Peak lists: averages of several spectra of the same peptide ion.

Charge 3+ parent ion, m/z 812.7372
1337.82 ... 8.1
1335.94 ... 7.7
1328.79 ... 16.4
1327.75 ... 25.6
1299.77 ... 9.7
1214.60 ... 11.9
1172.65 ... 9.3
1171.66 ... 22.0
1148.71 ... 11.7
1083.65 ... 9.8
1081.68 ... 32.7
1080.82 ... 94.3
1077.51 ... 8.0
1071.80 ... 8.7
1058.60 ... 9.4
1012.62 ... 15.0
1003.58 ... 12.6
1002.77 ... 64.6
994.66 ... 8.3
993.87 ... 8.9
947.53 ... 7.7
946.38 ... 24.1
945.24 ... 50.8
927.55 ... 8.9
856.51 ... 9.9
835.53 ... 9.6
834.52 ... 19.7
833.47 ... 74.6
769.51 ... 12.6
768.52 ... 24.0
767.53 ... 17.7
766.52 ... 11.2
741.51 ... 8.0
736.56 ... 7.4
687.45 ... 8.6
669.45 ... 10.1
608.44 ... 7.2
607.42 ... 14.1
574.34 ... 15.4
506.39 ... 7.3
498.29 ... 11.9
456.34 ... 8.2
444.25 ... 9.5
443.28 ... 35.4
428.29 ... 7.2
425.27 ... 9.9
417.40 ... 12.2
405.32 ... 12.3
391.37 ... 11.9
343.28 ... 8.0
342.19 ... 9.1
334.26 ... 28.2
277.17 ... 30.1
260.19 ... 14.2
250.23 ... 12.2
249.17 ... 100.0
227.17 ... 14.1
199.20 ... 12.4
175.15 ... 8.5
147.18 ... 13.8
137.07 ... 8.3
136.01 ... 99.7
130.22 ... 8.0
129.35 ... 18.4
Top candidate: YIGVN(deam)GMRPLADAMLPETDMIK (confident, 99%)
Mods: deamidation on N5
Calculated mass: 2435.1899 Da
Explained intensity: 54%
Labelled peaks: 249.17 [a2] | 136.01 [imm Y] | 1080.82 [y20^2] | 833.47 [y7] | 1002.77 [y18^2] | 945.24 [y17^2] | 277.17 [b2] | 334.26 [b3] | 834.52 [y7+i] | 260.19 [y2] | 607.42 [y5] | 147.18 [y1] | 405.32 [a4] | 417.40 [y7^2] | 391.37 [y3] | 1148.71 [y10] | 1077.51 [y9] | 506.39 [y4] | 608.44 [y5+i]

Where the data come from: Sample source (organism): Zea mays. The experiment used HCD for fragmentation. Fragment tolerance: 0.5 m/z.